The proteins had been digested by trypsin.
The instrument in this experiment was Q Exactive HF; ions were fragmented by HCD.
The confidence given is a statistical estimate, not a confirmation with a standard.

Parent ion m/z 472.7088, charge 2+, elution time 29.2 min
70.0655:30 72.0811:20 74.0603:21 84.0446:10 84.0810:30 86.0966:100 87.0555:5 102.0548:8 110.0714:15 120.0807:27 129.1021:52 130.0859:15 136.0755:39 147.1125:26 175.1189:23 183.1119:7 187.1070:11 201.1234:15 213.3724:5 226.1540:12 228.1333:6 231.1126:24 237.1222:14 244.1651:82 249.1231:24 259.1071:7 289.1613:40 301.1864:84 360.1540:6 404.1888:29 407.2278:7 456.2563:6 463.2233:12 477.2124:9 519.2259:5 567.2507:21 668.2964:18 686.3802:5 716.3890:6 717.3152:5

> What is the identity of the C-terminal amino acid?
Arginine, symbol R.

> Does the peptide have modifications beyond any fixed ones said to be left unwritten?
No modification to report.

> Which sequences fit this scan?
EFTYDNR (confident, 99%)

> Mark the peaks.
immonium T	74.0603
immonium E-H2O	84.0446
immonium N	87.0555
a1	102.0548
immonium F	120.0807
immonium Y	136.0755
y1	175.1189
a2	249.1231
b2-H2O	259.1071
y2	289.1613
b3-H2O	360.1540
y3	404.1888
y4	567.2507
y5	668.2964